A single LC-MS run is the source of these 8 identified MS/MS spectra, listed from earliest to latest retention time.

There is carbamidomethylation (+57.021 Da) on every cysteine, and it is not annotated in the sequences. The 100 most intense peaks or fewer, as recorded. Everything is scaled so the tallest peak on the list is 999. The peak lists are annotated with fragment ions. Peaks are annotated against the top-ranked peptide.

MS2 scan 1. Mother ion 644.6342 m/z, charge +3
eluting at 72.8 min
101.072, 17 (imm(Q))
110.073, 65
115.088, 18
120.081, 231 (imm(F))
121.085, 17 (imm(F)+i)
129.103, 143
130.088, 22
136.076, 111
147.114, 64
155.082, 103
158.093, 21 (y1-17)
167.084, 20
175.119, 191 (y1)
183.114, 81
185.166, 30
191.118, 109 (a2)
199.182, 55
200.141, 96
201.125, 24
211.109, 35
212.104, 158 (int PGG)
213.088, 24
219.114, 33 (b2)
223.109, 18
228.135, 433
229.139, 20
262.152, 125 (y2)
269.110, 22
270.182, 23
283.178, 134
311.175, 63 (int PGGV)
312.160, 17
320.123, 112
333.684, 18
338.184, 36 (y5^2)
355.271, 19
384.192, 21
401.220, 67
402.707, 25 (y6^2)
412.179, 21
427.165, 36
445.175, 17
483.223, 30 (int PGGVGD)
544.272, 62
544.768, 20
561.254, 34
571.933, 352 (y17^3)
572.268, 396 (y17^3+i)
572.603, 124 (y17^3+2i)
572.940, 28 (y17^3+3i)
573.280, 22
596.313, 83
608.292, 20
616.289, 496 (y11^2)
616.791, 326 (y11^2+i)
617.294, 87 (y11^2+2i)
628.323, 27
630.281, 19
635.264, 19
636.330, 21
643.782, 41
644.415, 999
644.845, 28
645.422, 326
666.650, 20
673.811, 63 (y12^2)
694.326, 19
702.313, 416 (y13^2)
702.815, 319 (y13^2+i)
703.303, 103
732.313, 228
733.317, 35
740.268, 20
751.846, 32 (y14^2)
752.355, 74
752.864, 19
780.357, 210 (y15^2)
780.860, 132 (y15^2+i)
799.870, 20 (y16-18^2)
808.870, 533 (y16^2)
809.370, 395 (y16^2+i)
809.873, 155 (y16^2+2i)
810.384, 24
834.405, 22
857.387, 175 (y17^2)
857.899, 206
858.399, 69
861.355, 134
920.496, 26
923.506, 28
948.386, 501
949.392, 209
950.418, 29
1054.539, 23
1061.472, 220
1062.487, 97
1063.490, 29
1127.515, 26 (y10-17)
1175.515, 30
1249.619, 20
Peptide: FAPGGVGDSGPGEEQRESR
P(correct): 99%
Also possible: -
Calculated monoisotopic mass: 1930.8769 Da
Mass error: +2.0 ppm

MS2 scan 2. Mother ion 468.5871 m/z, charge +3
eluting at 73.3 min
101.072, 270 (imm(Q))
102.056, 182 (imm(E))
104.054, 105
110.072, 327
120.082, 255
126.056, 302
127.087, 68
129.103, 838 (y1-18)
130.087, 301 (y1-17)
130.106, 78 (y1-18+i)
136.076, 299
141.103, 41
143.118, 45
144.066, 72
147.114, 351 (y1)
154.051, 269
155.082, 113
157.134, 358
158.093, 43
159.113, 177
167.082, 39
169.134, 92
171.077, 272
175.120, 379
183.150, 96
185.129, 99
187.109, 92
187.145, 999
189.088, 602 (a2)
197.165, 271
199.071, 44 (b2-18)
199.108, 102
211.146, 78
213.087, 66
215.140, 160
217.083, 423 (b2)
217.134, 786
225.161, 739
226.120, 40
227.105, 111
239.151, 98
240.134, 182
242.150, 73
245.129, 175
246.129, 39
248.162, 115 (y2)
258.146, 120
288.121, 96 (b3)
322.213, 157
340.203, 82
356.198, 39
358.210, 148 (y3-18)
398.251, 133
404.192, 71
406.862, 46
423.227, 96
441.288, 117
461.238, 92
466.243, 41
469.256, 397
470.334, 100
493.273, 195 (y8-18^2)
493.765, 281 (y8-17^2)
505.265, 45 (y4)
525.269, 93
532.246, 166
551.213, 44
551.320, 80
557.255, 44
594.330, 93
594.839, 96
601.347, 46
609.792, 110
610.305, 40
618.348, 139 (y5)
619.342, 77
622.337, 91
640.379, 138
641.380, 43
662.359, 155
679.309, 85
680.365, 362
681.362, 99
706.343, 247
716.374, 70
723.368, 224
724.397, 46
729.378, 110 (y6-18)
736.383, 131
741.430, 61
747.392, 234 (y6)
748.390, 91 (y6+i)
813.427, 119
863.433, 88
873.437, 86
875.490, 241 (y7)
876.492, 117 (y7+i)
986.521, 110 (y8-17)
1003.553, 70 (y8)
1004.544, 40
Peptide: SEAIQKELEQTK
P(correct): 99%
Also possible: -
Calculated monoisotopic mass: 1402.7304 Da
Mass error: +6.5 ppm
Probably co-isolated: RQILETMQNDR (3+), giving y1 175.120, b3 398.251, y3 404.192, y4 532.246, b5 640.379, b6 741.430

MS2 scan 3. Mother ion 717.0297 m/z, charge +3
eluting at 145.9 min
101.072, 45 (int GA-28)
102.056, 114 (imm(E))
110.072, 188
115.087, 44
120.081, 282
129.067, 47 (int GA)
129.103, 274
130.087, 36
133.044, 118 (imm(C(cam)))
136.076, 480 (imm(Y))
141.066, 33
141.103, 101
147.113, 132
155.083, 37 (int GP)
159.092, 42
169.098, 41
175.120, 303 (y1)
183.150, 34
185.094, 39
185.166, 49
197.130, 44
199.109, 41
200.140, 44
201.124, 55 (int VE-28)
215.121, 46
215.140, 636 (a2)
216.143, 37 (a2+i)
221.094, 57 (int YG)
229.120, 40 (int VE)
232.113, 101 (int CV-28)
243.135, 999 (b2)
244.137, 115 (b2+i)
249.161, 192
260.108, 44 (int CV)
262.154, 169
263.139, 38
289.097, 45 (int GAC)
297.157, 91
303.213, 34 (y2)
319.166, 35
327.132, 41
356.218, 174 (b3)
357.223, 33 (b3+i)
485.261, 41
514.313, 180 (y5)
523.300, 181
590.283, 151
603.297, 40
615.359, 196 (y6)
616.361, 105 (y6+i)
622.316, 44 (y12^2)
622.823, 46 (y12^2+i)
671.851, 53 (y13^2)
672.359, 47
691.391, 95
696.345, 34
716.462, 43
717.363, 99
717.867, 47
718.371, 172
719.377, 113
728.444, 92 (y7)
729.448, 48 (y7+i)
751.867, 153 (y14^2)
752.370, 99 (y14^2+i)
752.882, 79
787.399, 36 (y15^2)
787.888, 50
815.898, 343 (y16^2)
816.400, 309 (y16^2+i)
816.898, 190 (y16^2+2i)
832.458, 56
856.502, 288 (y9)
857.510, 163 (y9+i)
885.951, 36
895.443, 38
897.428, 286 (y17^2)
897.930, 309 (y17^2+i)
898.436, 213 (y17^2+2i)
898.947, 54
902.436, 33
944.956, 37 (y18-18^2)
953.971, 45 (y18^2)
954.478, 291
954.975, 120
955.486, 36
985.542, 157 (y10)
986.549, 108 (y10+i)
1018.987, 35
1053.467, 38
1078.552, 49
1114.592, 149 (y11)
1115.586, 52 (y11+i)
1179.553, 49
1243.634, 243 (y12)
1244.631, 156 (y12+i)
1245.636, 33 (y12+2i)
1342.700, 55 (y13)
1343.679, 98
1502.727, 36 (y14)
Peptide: LELYGACVEEEGALTGGPKR
P(correct): 99%
Also possible: -
Calculated monoisotopic mass: 2148.0521 Da
Mass error: +7.0 ppm

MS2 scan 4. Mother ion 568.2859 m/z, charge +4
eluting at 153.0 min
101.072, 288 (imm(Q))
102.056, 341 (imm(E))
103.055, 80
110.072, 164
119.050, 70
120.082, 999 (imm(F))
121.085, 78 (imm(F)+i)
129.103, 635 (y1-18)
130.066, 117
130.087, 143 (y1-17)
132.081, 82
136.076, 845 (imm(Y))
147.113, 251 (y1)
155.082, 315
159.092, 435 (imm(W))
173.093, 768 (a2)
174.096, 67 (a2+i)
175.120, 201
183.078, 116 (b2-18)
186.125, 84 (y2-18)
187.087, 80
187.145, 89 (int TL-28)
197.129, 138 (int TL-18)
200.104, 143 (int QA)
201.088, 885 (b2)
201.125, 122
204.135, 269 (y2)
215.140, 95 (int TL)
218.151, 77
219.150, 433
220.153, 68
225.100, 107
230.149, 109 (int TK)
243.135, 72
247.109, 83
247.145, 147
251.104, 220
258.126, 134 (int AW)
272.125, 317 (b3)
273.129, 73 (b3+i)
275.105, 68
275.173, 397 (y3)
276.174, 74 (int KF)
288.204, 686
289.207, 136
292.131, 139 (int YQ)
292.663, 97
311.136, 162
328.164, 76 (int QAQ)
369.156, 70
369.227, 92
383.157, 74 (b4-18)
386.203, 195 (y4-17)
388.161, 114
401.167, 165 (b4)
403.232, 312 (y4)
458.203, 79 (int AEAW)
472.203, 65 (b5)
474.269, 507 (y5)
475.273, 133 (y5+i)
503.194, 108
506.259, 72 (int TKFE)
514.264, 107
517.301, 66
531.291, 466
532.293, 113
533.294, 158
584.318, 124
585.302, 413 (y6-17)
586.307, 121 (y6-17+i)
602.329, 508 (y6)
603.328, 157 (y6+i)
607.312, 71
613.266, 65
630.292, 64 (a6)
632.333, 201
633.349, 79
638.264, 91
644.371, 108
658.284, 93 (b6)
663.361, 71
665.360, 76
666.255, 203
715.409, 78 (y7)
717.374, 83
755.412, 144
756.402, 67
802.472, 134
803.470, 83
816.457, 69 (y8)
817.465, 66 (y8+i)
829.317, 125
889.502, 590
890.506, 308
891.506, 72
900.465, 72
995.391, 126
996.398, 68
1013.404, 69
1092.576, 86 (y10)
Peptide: AEAEAWYQTKFETLQAQAGK
P(correct): 99%
Also possible: -
Calculated monoisotopic mass: 2269.1015 Da
Mass error: +5.7 ppm

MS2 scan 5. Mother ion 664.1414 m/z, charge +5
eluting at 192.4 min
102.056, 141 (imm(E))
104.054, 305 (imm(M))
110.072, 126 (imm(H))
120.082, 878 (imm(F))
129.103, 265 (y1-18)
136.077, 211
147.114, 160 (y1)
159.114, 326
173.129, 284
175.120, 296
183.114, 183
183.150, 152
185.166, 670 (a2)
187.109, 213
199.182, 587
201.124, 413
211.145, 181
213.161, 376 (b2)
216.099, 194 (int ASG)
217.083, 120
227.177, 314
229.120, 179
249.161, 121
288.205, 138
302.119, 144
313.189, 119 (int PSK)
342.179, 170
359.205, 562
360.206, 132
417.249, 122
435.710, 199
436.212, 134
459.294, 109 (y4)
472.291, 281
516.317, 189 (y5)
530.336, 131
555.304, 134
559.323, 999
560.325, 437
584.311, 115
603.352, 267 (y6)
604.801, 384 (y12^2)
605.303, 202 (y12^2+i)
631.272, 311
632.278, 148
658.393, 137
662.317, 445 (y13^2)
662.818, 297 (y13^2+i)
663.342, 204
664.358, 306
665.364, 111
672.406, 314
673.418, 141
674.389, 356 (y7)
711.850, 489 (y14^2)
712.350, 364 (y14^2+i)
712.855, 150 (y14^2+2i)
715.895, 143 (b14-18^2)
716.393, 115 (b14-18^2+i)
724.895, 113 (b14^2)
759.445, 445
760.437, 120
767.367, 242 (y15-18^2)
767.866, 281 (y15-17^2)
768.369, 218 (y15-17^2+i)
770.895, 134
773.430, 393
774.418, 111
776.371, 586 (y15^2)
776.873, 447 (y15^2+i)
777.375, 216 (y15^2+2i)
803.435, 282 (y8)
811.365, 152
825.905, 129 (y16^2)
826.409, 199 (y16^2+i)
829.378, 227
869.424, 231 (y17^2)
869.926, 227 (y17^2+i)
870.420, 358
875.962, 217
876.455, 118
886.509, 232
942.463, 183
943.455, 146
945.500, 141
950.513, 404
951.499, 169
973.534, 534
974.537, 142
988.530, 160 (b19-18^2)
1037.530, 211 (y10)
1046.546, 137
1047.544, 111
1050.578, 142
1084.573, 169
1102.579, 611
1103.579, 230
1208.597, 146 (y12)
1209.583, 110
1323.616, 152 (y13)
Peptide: LVSQTGPVHAPIFTMSVEVDGNSFEASGPSKK
P(correct): 99%
Also possible: -
Calculated monoisotopic mass: 3315.6445 Da
Mass error: +7.9 ppm

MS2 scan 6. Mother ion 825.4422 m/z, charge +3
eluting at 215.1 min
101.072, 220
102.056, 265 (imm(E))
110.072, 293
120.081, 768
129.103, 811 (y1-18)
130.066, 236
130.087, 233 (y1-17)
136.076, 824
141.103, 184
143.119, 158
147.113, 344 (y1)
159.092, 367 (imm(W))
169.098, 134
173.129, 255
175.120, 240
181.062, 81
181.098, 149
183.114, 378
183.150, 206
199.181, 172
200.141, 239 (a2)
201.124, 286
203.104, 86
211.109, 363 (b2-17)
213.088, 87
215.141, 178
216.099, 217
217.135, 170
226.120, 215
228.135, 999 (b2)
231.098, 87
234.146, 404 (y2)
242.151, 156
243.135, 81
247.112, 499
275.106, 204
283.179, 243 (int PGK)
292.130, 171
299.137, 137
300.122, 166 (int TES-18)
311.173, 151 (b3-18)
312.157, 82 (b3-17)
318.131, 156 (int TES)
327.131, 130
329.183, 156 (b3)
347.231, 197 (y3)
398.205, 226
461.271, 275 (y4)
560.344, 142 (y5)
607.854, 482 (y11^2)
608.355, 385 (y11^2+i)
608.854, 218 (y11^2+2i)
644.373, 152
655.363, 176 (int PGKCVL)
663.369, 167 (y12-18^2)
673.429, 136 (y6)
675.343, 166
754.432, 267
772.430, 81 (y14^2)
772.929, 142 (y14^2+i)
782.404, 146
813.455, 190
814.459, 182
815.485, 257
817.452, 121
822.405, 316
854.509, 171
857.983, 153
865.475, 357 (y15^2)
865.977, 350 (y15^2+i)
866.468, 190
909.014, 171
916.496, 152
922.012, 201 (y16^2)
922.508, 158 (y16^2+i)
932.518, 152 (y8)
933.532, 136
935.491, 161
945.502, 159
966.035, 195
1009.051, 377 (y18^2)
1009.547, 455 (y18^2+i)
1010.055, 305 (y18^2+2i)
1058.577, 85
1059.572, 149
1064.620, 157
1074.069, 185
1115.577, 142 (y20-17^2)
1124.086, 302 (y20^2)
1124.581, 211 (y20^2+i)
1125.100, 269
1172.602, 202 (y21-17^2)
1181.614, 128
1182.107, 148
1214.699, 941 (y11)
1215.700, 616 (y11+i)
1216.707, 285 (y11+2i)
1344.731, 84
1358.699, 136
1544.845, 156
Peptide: INTESSLWSLEPGKCVLVNLSK
P(correct): 99%
Also possible: -
Calculated monoisotopic mass: 2473.2887 Da
Mass error: +6.5 ppm
Probably co-isolated: SPNVPGDFPDCPAGMLFAEEQAK (3+), giving b3 299.137, b4 398.205, y7 822.405, y8 935.491

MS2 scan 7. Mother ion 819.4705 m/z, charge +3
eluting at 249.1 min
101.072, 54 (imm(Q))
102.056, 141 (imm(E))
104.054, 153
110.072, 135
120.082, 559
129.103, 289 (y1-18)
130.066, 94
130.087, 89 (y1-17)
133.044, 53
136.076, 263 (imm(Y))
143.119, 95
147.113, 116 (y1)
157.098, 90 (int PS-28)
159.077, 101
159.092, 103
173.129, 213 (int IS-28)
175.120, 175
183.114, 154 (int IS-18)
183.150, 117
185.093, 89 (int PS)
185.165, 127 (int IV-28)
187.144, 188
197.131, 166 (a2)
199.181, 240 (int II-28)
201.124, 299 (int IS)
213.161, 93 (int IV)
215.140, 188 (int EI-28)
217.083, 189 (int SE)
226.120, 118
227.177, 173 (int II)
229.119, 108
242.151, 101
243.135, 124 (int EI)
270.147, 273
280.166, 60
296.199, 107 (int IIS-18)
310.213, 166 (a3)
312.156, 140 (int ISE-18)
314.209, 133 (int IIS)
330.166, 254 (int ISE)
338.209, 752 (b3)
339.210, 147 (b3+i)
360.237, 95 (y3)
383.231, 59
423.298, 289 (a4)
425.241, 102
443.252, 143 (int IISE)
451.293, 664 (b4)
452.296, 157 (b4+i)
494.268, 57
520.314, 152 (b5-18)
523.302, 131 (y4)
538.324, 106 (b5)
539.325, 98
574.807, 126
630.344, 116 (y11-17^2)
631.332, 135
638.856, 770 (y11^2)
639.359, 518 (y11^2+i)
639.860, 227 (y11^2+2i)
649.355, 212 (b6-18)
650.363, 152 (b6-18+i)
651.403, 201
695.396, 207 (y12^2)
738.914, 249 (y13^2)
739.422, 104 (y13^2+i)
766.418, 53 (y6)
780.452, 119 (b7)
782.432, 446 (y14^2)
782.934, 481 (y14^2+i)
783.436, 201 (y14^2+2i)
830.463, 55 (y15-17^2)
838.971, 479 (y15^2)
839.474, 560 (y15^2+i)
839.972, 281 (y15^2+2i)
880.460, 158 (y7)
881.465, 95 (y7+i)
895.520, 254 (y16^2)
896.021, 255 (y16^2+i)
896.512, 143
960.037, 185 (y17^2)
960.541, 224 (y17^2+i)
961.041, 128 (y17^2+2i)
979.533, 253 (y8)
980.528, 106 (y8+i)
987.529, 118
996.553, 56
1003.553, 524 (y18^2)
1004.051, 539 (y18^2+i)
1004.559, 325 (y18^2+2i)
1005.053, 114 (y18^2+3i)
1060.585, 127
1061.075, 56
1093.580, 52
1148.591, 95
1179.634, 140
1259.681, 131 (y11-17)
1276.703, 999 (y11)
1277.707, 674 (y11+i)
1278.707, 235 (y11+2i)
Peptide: [-17.0265]-QIIISEIISSLPSIVNDKYGRK
P(correct): 99%
Also possible: -
Calculated monoisotopic mass: 2455.3686 Da
Mass error: +8.6 ppm

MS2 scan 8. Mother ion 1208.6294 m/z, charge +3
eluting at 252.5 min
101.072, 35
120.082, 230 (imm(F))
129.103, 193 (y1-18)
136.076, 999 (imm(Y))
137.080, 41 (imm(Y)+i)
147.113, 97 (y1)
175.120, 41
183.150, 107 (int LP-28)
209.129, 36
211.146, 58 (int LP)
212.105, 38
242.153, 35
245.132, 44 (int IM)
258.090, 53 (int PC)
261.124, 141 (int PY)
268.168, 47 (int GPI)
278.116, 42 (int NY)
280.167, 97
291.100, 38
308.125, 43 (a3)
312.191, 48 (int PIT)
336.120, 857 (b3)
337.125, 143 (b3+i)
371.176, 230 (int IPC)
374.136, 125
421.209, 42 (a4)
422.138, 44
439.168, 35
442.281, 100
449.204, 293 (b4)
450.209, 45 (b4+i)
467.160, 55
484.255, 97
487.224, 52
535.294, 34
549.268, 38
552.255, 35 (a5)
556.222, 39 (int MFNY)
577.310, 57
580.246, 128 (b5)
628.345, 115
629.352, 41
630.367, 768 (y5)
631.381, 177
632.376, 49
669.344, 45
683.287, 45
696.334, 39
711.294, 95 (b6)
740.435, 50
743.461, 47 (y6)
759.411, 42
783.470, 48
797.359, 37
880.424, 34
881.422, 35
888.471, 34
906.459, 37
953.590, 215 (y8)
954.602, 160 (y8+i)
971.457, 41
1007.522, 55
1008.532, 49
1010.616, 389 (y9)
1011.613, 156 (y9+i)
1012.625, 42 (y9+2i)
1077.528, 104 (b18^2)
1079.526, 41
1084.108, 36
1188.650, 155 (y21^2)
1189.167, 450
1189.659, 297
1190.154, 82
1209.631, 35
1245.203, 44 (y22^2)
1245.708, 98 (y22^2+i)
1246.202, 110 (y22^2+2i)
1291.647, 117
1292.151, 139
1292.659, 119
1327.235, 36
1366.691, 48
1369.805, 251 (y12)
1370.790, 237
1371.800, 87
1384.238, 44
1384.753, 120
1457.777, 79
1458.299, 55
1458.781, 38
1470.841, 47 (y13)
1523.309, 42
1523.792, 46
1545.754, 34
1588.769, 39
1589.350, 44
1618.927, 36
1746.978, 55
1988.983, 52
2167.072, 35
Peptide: DGYIMMFNYLPITFGDKFTPYVGPIIPCILK
P(correct): 90%
Also possible: -
Calculated monoisotopic mass: 3622.8318 Da
Mass error: +9.5 ppm

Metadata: Sample origin: Homo sapiens. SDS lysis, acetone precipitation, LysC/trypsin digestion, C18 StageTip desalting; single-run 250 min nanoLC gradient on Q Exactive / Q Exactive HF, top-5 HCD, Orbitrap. Sample details: material: cell line; strain: OVCA433. Digestion was done with trypsin. Acquired with HCD fragmentation.